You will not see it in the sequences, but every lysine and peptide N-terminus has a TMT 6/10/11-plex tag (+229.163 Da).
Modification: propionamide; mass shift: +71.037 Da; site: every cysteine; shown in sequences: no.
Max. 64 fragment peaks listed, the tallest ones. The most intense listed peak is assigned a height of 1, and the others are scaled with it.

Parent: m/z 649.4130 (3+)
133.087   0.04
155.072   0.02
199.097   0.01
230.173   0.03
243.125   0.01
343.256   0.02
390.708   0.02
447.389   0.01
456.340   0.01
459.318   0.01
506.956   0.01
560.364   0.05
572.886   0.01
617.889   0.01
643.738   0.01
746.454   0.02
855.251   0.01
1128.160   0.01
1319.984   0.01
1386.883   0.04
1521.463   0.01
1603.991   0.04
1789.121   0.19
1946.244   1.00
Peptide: LLSASTGGLKPSK (confidence 0.90)
Modifications: only the fixed ones; Chemical formula: C79[13C]12H159N18[15N]3O24; Backbone bonds with an ion: 5 of 12; Measured neutral mass: 1945.217 Da; Stretches of unproven order: S3-T6, G7-L9, P11-K13
Matched peaks:
- 1946.24: p
- 560.36: y3
- 1386.88: b10
- 1603.99: y12
- 230.17: whole tag
- 343.26: b1
- 456.34: b2
- 643.74: p-NH3+++
- 572.89: y7++
- 459.32: y4++

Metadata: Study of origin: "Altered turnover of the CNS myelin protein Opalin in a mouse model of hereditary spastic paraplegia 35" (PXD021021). Species sampled: Mus musculus. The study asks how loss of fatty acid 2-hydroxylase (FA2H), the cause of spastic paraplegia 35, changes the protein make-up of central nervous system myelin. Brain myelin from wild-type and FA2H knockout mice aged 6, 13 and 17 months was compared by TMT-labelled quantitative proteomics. Sample details: material: brain myelin; mixed conditions: wild type and FA2H knockout at 6, 13 and 17 months. Proteolytic enzyme: trypsin. Mass spectrometer used: LTQ Orbitrap Velos. Processing: isotope clusters collapsed and converted to charge 1; other peaks left as measured.